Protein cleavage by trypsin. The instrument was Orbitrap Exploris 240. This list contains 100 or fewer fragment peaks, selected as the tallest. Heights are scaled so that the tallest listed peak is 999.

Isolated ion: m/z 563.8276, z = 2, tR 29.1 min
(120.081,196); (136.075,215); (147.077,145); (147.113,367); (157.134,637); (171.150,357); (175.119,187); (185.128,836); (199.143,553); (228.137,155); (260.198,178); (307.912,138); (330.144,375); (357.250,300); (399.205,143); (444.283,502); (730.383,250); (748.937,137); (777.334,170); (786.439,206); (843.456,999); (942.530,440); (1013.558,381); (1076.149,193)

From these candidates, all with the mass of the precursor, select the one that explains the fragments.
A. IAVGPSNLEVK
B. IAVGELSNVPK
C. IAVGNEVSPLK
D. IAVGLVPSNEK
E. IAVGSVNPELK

Answer C: IAVGNEVSPLK. How many b and y ions match? 6 for A, 6 for B, 9 for C, 6 for D and 7 for E.

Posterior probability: 0.99
Peak labels: 147.113 y1 | 157.134 a2 | 185.128 b2 | 228.137 internal AVG | 260.198 y2 | 357.250 y3 | 444.283 y4 | 786.439 y7 | 843.456 y8 | 942.530 y9 | 1013.558 y10